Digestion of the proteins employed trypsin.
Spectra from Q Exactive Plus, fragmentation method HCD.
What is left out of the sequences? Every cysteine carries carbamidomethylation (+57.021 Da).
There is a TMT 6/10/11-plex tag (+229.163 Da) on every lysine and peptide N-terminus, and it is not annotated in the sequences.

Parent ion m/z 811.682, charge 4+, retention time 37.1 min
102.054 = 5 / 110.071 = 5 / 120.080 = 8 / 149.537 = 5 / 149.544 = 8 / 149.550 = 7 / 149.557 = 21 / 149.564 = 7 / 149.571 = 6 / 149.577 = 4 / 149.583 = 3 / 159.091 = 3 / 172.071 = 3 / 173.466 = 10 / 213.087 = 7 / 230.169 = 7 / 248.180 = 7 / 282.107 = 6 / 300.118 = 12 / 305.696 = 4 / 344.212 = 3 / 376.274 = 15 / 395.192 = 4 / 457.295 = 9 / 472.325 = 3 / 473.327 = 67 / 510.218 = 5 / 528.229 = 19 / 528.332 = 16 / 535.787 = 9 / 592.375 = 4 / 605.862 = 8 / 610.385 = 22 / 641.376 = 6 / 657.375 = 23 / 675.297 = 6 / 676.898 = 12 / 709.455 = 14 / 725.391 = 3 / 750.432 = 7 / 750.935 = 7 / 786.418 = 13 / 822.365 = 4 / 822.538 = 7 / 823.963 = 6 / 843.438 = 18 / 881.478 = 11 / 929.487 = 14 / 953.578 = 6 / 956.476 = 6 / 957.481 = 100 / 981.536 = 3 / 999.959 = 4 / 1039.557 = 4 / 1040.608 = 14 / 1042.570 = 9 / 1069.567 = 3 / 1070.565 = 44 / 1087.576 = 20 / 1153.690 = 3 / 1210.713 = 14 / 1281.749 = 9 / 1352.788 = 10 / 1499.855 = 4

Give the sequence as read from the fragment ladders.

The neutral mass calculated from the precursor m/z 811.682 and charge 4+ is 3242.699 Da.

Starting from water plus a proton (19.018), the y series reads from the C-terminus:
y1 376.274: +357.256 = K(+229.16)
y2 473.327: +97.053 = P
y3 610.385: +137.058 = H
y4 709.455: +99.070 = V
y5 822.538: +113.083 = L/I
y6 953.578: +131.040 = M
y7 1040.608: +87.030 = S
y8 1153.690: +113.082 = L/I
y9 1210.713: +57.023 = G
y10 1281.749: +71.036 = A
y11 1352.788: +71.039 = A
y12 1499.855: +147.067 = F
MH+ - last y ion: 1743.85 = a gap that this step does not resolve

The b-ion series, read from the N-terminus, with a start of 1.007 (one proton):
b1 344.212: +343.205 = N with the terminal +229.16
b2 457.295: +113.083 = L/I
b3 528.332: +71.037 = A
b4 657.375: +129.043 = E
b5 786.418: +129.043 = E
b6 843.438: +57.020 = G
b7 957.481: +114.043 = N
b8 1070.565: +113.084 = L/I

Between the cleavages of b 1070.565 and y 1499.855, by the precursor mass: 674.29 = a gap that this step does not resolve

Result: NLAEEGNL(674.29 Da)FAAGLSMLVHPK, incomplete where a mass is shown. L stands for leucine or isoleucine, which have the same mass.

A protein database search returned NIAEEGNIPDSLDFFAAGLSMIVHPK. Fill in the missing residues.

674.29: PDSLDF, 674.291 by calculation
Peptide mass: 3242.705 Da (calculated).

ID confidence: 99%
Peak assignments:
m/z 376.274: y(1) +K
m/z 473.327: y(2) +P
m/z 610.385: y(3) +H
m/z 305.696: y(3) 2+
m/z 709.455: y(4) +V
m/z 822.538: y(5) +I
m/z 953.578: y(6) +M
m/z 1040.608: y(7) +S
m/z 1153.690: y(8) +L
m/z 1210.713: y(9) +G
m/z 605.862: y(9) 2+
m/z 1281.749: y(10) +A
m/z 641.376: y(10) 2+
m/z 1352.788: y(11) +A
m/z 676.898: y(11) 2+
m/z 1499.855: y(12) +F
m/z 750.432: y(12) 2+
m/z 823.963: y(13) 2+ +F
m/z 881.478: y(14) 2+ +D
m/z 981.536: y(16) 2+ +SL
m/z 1087.576: y(18) 2+ +PD
m/z 725.391: y(18) 3+
m/z 344.212: b(1) +N
m/z 457.295: b(2) +I
m/z 528.332: b(3) +A
m/z 657.375: b(4) +E
m/z 786.418: b(5) +E
m/z 843.438: b(6) +G
m/z 957.481: b(7) +N
m/z 1070.565: b(8) +I
m/z 592.375: y(3)-H2O
m/z 929.487: a(7)
m/z 1042.570: a(8)
m/z 172.071: int. GN
m/z 213.087: int. PD
m/z 282.107: int. PDS-H2O
m/z 300.118: int. PDS
m/z 528.229: int. PDSLD
m/z 675.297: int. PDSLDF
m/z 102.054: immonium E
m/z 110.071: immonium H
m/z 120.080: immonium F
m/z 230.169: whole tag
m/z 750.935: y(12) 2+ 13C